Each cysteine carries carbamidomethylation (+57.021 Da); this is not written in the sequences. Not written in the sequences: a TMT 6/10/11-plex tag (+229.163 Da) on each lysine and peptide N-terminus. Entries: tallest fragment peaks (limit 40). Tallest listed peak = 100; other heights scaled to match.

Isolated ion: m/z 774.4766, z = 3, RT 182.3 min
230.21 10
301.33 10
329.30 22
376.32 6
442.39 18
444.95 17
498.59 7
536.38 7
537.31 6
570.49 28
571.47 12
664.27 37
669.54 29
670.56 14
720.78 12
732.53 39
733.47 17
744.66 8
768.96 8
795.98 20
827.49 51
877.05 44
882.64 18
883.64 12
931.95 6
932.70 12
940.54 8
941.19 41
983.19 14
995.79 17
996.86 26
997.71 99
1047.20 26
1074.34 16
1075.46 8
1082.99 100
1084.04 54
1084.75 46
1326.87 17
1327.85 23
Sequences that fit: {"VLQVVNLPIVERPVCK": "50%", "VLQVVNLPLVERPVCK": "50%"}
The I/L forms fit the peaks equally well.
Precursor neutral mass: 2320.408 Da
Ion assignments (top candidate): a1 = 301.33; b1 = 329.30; y1 = 376.32; b2 = 442.39; y5++ = 444.95; b7++ = 498.59; y2 = 536.38; b3 = 570.49; b3 isotope = 571.47; y9++ = 664.27; b4 = 669.54; b4 isotope = 670.56; y10++ = 720.78; y4 = 732.53; y4 isotope = 733.47; b12++ = 795.98; y12++ = 827.49; b6 = 882.64; b6 isotope = 883.64; y14++ = 940.54; b7 = 995.79; y9 = 1326.87

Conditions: Sample source (organism): Homo sapiens. The sample: run type: fraction series; strain: Jurkat; material: cells; health: T-cell acute lymphoblastic leukemia cell line; time: 4 hours; tmt channels: vehicle (DMSO) x3, ALV1 1 µM, ALV2 1 µM; fraction: 16. Digested with trypsin. Instrument: Orbitrap Fusion Lumos, CID. Fragment m/z values are accurate only to about 0.5.